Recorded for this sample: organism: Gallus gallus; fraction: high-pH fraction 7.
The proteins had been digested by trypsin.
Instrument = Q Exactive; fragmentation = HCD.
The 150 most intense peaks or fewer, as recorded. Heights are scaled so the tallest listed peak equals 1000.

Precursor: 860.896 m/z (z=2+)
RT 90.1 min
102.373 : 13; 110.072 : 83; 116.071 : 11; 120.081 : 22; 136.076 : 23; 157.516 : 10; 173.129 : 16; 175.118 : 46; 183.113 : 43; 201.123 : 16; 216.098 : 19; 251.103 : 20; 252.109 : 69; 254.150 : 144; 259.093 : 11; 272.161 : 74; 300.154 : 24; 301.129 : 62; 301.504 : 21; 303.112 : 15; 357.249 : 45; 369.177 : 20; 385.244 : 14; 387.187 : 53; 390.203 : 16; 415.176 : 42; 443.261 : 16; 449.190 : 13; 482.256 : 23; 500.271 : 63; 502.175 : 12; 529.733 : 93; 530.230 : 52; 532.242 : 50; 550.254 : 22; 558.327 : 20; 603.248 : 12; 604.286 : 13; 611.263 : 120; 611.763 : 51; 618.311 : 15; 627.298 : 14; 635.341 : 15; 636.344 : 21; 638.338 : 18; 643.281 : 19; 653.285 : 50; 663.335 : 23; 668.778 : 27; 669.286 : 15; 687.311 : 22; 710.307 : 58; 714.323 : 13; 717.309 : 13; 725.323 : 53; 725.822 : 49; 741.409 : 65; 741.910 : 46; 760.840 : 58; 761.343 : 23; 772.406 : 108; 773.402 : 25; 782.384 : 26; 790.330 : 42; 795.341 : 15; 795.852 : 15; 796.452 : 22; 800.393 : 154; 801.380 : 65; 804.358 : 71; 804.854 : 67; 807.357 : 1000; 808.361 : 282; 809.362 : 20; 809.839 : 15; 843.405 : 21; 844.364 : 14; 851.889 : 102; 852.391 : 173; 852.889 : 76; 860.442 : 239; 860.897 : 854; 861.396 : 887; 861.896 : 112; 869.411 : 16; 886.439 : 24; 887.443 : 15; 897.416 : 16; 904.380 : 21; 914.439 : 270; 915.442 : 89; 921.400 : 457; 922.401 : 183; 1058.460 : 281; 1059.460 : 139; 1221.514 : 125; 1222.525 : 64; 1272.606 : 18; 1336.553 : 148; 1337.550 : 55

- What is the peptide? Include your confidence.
  1. LSALDYHNPGGFNC(cam)R: confident

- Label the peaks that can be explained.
  175.118 = y1+, 449.190 = y3+, 653.285 = y5+, 710.307 = y6+, 807.357 = y7+, 921.400 = y8+, 1058.460 = y9+, 529.733 = y9++, 1221.514 = y10+, 611.263 = y10++, 1336.553 = y11+, 668.778 = y11++, 725.323 = y12++, 760.840 = y13++, 804.358 = y14++, 201.123 = b2+, 272.161 = b3+, 385.244 = b4+, 500.271 = b5+, 663.335 = b6+, 800.393 = b7+, 914.439 = b8+, 1272.606 = b12+, 790.330 = y7-NH3+, 904.380 = y8-NH3+, 795.341 = y14-H2O++, 183.113 = b2-H2O+, 254.150 = b3-H2O+, 482.256 = b5-H2O+, 782.384 = b7-H2O+, 897.416 = b8-NH3+, 173.129 = a2+, 357.249 = a4+, 635.341 = a6+, 886.439 = a8+, 851.889 = precursor-H2O++, 852.391 = precursor-NH3++, 860.897 = precursor++, 252.109 = int. HN, 300.154 = int. ALD, 301.129 = int. YH, 387.187 = int. SALD, 415.176 = int. YHN, 110.072 = imm H, 120.081 = imm F, 136.076 = imm Y, 530.230 = y9++ 13C, 611.763 = y10++ 13C, 725.822 = y12++ 13C, 761.343 = y13++ 13C, 804.854 = y14++ 13C, 808.361 = y7+ 13C, 809.362 = y7+ 13C2, 852.889 = precursor-NH3++ 13C, 861.396 = precursor++ 13C, 861.896 = precursor++ 13C2, 887.443 = a8+ 13C, 915.442 = b8+ 13C, 922.401 = y8+ 13C, 1059.460 = y9+ 13C, 1222.525 = y10+ 13C, 1337.550 = y11+ 13C

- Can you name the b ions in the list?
  b2, b3, b4, b5, b6, b7, b8 and b12.